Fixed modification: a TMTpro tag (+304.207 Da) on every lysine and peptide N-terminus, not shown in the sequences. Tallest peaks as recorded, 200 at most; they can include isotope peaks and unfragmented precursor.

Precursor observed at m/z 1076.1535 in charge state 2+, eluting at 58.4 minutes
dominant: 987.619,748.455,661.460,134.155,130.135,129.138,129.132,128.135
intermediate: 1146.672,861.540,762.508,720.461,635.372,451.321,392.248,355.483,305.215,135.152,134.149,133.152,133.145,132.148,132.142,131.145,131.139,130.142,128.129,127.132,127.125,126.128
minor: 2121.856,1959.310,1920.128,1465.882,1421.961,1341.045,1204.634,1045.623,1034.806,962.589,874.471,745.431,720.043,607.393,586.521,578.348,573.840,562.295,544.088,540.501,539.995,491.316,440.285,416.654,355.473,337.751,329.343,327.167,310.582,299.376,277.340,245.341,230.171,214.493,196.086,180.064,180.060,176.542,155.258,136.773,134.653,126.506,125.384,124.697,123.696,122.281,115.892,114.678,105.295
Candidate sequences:
1) SVSGLLTTTPQTPIK (prob. 99%)
PTMs: only the fixed ones
Chemical formula: C84[13C]14H169N19[15N]4O29
Monoisotopic mass: 2150.2808 Da
Mass error: +5.4 ppm
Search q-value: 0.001
Source protein: Serine/threonine-protein kinase 17B (Stk17b, Q8BG48)
Taxon: Mus musculus
Order not shown by the fragments: P10-Q11, P13-I14
Matched peaks:
451.32  y(1)
661.46  y(3)
762.51  y(4)
987.62  y(6)
392.25  b(1)
491.32  b(2)
578.35  b(3)
635.37  b(4)
748.46  b(5)
861.54  b(6)
962.59  b(7)
1045.62  b(8)-H2O
1146.67  b(9)-H2O
720.46  a(5)
327.17  int(TPQ)
305.22  tag ion
126.13  reporter
127.13  reporter
127.13  reporter
128.13  reporter
128.14  reporter
129.13  reporter
129.14  reporter
130.14  reporter
130.14  reporter
131.14  reporter
131.15  reporter
132.14  reporter
132.15  reporter
133.15  reporter
133.15  reporter
134.15  reporter
134.16  reporter
135.15  reporter

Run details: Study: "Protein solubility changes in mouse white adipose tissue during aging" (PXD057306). The sample was prepared from Mus musculus. The study examines how protein solubility (the insoluble proteome) changes in mouse white adipose tissue with aging. Soluble and insoluble tissue fractions were labeled with 18-plex TMT, pooled into one mix, and analyzed as a series of basic pH reverse phase fractions. Sample details: run type: fraction series; material: white adipose tissue; fraction: basic pH reverse phase fraction 40. Peptides were generated by digestion with trypsin. Fragmentation: HCD; instrument: Q Exactive HF.